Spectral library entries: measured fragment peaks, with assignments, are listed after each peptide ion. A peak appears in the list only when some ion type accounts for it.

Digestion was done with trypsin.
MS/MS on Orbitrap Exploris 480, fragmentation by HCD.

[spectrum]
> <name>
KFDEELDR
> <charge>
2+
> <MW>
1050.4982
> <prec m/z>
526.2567
mass | RelativeIntensity | label
--- | --- | ---
101.108 | 6 | a(1)
112.086 | 2 | R-17 immonium
120.081 | 6 | F immonium
129.114 | 1 | R immonium
158.091 | 1 | y(1)-17
175.119 | 27 | y(1)
248.175 | 2 | a(2)
258.159 | 4 | b(2)-18
259.143 | 4 | b(2)-17
263.101 | 2 | internal-FD
273.118 | 2 | y(2)-17
276.169 | 6 | b(2)
290.145 | 2 | y(2)
374.117 | 3 | internal-DEE
374.170 | 2 | b(3)-17
386.203 | 2 | y(3)-17
391.195 | 4 | b(3)
403.231 | 8 | y(3)
462.208 | 1 | y(7)^2
487.199 | 1 | internal-DEEL
517.251 | 5 | parent-18^2
517.744 | 34 | parent-17^2
520.235 | 2 | b(4)
532.271 | 13 | y(4)
632.255 | 1 | b(5)-17
643.296 | 3 | y(5)-18
649.283 | 2 | b(5)
661.316 | 29 | y(5)
758.325 | 2 | y(6)-18
759.310 | 2 | y(6)-17
762.355 | 2 | b(6)
776.343 | 83 | y(6)
877.382 | 5 | b(7)
905.401 | 2 | y(7)-18
906.392 | 2 | y(7)-17
923.411 | 100 | y(7)
Match probability: 0.99